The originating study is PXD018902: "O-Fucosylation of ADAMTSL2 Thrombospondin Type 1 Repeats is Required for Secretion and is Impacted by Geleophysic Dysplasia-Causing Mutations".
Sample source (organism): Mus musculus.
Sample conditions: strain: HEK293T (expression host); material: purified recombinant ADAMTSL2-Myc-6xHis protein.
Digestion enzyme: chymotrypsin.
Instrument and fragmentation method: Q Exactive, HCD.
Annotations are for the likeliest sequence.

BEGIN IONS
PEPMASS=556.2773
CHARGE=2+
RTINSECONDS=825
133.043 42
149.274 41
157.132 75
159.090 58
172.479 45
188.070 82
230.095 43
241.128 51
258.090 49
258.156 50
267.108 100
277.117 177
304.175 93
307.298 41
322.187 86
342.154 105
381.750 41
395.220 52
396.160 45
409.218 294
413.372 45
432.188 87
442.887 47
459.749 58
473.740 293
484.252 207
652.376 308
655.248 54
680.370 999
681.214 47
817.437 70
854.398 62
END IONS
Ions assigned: 432.188 is y3 +HEF, 854.398 is y7, 258.156 is b2 +TR, 484.252 is b4 +PE, 680.370 is b6 +PV, 817.437 is b7 +H, 409.218 is b7^2, 473.740 is b8^2 +E, 277.117 is y2-H2O, 241.128 is b2-NH3, 652.376 is a6, 267.108 is int HE
Top candidate: TRPEPVHEF
Est. probability: 99%
Mods: none | Theoretical neutral mass: 1110.5458 Da | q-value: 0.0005 | Precursor neutral mass: 1110.540 Da